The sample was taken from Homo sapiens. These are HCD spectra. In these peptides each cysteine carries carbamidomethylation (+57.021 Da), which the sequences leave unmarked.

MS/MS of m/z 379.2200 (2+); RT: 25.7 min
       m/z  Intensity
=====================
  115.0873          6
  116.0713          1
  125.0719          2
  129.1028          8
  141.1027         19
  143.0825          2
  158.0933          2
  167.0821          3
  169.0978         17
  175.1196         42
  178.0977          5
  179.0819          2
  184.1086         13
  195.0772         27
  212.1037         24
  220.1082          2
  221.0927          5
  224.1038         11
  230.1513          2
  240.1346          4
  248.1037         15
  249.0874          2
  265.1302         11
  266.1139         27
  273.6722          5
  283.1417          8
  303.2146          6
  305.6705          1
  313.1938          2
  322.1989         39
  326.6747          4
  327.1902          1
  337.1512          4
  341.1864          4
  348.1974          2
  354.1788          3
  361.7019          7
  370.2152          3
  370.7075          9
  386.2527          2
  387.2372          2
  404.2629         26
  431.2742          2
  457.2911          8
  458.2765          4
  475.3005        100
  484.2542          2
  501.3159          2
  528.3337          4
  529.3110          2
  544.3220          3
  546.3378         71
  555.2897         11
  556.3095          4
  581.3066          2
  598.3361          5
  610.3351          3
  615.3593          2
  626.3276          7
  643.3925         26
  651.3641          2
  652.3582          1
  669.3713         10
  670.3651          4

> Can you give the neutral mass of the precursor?
Computed: 756.425 Da. Method: (m/z − 1.00728) × 2.

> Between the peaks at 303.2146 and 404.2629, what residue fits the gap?
Gap: 101.0483 | Match: threonine (T) | Residue mass: 101.0477

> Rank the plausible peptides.
NPAATKR
Estimated probability: 99%

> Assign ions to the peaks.
mz,ion
175.12,y1
303.21,y2
404.26,y3
475.30,y4
546.34,y5
273.67,y5++
643.39,y6
322.20,y6++
212.10,b2
283.14,b3
354.18,b4
158.09,y1-NH3
386.25,y3-H2O
387.24,y3-NH3
457.29,y4-H2O
458.28,y4-NH3
529.31,y5-NH3
313.19,y6-H2O++
195.08,b2-NH3
265.13,b3-H2O
266.11,b3-NH3
337.15,b4-NH3
184.11,a2
370.22,prec-H2O++
370.71,prec-NH3++
115.09,internal AA-CO
141.10,internal PA-CO
143.08,internal AA
169.10,internal PA
230.15,internal TK
240.13,internal PAA

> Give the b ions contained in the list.
b2, b3 and b4.

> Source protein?
RING-type E3 ubiquitin-protein ligase PPIL2 (PPIL2, Q13356), residues 485 to 491.

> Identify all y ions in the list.
y1, y2, y3, y4, y5 and y6.